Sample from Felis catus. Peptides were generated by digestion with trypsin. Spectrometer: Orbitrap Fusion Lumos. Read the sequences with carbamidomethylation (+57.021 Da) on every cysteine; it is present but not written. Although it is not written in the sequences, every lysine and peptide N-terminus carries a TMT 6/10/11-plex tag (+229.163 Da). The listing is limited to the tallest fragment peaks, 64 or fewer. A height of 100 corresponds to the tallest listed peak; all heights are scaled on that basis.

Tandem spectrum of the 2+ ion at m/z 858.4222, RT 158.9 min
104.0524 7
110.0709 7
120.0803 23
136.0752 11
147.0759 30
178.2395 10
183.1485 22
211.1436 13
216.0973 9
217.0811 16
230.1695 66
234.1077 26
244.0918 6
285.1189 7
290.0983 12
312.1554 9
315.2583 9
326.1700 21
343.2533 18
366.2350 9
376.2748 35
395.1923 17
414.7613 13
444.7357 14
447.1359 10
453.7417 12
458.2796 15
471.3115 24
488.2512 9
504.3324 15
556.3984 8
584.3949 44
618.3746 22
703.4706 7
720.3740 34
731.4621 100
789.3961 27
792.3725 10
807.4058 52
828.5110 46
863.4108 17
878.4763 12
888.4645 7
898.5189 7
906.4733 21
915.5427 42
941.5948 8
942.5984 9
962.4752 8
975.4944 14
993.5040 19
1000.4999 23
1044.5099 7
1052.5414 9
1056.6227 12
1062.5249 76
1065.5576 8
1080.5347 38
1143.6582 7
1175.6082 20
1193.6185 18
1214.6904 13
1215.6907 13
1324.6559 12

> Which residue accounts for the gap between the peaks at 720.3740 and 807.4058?
Peak-to-peak difference 87.0318; matches serine (S), residue mass 87.0320.

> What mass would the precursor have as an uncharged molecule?
With 1.00728 as the proton mass, (m/z − 1.00728) × 2 = 1714.830 Da.

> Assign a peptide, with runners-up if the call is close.
IDFDSVSSIMASSQ
Confidence in the match: 99%

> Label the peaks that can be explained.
[(1062.5249, "b8-H2O"), (230.1695, "cleaved tag"), (807.4058, "b5"), (1080.5347, "b8"), (720.3740, "b4"), (147.0759, "y1"), (789.3961, "b5-H2O"), (234.1077, "y2"), (120.0803, "imm. F"), (906.4733, "b6"), (1175.6082, "b9-H2O"), (993.5040, "b7"), (343.2533, "b1"), (1193.6185, "b9"), (217.0811, "y2-NH3"), (458.2796, "b2"), (975.4944, "b7-H2O"), (1324.6559, "b10"), (878.4763, "a6"), (315.2583, "a1"), (216.0973, "y2-H2O"), (1052.5414, "a8"), (888.4645, "b6-H2O"), (104.0524, "imm. M")]

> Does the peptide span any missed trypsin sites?
None were missed.

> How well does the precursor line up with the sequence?
The calculated m/z is 858.4216, so the error is +0.7 ppm.

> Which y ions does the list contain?
y1 and y2.